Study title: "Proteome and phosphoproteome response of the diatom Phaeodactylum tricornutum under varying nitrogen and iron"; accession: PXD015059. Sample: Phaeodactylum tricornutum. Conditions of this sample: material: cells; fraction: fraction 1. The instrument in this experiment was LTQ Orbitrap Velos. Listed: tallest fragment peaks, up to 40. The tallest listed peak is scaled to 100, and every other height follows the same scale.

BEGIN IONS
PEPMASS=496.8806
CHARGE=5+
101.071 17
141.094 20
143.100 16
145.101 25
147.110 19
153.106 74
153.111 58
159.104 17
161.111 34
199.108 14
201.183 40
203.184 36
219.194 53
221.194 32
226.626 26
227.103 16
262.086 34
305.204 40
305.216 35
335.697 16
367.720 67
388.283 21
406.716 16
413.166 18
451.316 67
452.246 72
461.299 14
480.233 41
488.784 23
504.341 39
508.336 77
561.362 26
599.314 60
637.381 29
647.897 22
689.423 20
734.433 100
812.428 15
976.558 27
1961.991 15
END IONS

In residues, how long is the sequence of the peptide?
Number of residues: 13.

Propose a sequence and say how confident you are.
[iTRAQ8plex]-M[Oxidation]FVNM[Oxidation]VQK[iTRAQ8plex]QPEGK[iTRAQ8plex] - almost certain

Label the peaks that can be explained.
immonium Q at 101.071 | whole tag at 305.216 | y4++ at 367.720 | y1 at 451.316 | b1 at 452.246 | y2 at 508.336 | b2 at 599.314 | y3 at 637.381 | y6++ at 647.897 | int(QK[iTRAQ8plex]Q) at 689.423 | y4 at 734.433 | b4 at 812.428

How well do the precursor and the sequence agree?
By calculation the m/z is 496.8812, which means an error of -1.2 ppm.

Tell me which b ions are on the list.
b1, b2 and b4.